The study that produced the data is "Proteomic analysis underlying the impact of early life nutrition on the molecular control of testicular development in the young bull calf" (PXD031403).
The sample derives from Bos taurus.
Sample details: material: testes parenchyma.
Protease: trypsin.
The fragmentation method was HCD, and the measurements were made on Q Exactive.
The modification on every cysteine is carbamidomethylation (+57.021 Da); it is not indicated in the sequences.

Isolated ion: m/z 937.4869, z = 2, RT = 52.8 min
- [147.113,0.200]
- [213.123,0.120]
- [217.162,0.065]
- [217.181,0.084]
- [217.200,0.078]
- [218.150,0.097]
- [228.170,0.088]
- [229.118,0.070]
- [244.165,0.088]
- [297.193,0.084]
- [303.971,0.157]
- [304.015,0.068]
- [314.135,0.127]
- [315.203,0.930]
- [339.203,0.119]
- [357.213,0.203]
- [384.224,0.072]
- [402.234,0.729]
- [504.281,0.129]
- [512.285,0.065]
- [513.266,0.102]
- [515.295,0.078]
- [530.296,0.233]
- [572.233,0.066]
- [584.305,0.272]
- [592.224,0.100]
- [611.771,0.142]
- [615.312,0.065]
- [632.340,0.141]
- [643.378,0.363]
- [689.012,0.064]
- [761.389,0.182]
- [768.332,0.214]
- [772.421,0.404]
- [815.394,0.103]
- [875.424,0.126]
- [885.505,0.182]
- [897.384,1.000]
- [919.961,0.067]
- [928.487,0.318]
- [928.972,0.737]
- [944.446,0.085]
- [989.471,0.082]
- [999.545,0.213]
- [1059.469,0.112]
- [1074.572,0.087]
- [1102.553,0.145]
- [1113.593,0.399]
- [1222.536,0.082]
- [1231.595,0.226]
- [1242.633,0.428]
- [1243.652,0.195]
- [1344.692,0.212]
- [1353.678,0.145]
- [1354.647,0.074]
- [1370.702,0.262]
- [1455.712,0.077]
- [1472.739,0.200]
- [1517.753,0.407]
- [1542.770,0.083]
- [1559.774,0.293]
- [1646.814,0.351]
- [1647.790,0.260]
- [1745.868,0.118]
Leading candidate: KVEFQENNIELQSPAK [confident, 99%]
Molecular formula: C82H132N22O28
Backbone bonds with an ion: 15 of 15
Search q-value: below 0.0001
From protein: A-kinase anchoring protein 12 (AKAP12, A0A3Q1MSB2)
Location: 1274-1289
Species: Bos taurus
Order not fixed by the main ion series: none
What each peak is:
- y(1), 147.113
- y(2), 218.150
- b(2), 228.170
- internal VE, 229.118
- y(3)-H2O, 297.193
- y(3), 315.203
- b(3)-H2O, 339.203
- b(3), 357.213
- y(4)-H2O, 384.224
- y(4), 402.234
- b(4), 504.281
- y(5)-H2O, 512.285
- y(5)-NH3, 513.266
- y(5), 530.296
- b(5)-NH3, 615.312
- b(5), 632.340
- y(6), 643.378
- b(6), 761.389
- y(7), 772.421
- y(14)-NH3 2+, 815.394
- b(7), 875.424
- y(8), 885.505
- precursor-H2O 2+, 928.487
- precursor-NH3 2+, 928.972
- b(8), 989.471
- y(9), 999.545
- b(9), 1102.553
- y(10), 1113.593
- b(10), 1231.595
- y(11), 1242.633
- b(11), 1344.692
- y(12)-NH3, 1353.678
- y(12), 1370.702
- b(12)-NH3, 1455.712
- b(12), 1472.739
- y(13), 1517.753
- b(13), 1559.774
- y(14), 1646.814
- y(15), 1745.868